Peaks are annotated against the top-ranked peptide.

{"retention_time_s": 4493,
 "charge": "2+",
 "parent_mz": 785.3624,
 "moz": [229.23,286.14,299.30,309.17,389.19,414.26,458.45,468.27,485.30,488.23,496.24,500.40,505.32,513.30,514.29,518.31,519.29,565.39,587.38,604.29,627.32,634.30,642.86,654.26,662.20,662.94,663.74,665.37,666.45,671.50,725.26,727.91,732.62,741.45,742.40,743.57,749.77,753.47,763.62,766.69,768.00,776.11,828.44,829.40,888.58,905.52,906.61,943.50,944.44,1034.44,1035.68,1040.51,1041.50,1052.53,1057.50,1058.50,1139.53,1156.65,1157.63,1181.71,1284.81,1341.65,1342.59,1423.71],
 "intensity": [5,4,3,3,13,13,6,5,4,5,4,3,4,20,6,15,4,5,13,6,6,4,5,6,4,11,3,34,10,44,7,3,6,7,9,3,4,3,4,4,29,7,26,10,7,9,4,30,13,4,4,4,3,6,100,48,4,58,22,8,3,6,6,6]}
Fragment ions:
389.19	y4
518.31	y5
665.37	y6
828.44	y7
943.50	y8
1057.50	y9
1156.65	y10
642.86	y11²⁺
1341.65	y12
671.50	y12²⁺
727.91	y13²⁺
229.23	b2
286.14	b3
414.26	b4
513.30	b5
627.32	b6
742.40	b7
905.52	b8
1052.53	b9
1181.71	b10
1423.71	b13
500.40	y5-H2O
1040.51	y9-NH3
1139.53	y10-NH3
496.24	b5-NH3
1034.44	b9-H2O
485.30	a5
514.29	b5 M+1
519.29	y5 M+1
666.45	y6 M+1
743.57	b7 M+1
829.40	y7 M+1
906.61	b8 M+1
944.44	y8 M+1
1058.50	y9 M+1
1157.63	y10 M+1
1342.59	y12 M+1
ID: DLGQVNDYFEGGQK
Probability correct: 0.99
Chemical formula: C68H100N18O25
Theoretical neutral mass: 1568.7107 Da
Precursor error: -0.3 ppm
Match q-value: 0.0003
Protein: Phosphoglucosamine mutase (glmM, A0A7V9Z8Z9)

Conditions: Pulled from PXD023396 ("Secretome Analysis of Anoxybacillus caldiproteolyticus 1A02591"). In terms of species, the sample is from Thermaerobacillus caldiproteolyticus. Conditions of this sample: strain: 1A02591; material: culture supernatant (secretome); medium: casein medium (0.3% casein, 0.2% yeast extract, artificial seawater, pH 7.5); time: 12 h growth at 55°C; extract: TCA/acetone precipitated proteins, trypsin digest; genome: JAEILW000000000. Protein digestion was performed with trypsin. MS/MS on LTQ Orbitrap Elite, fragmentation by CID. Fragment m/z values are accurate only to about 0.5.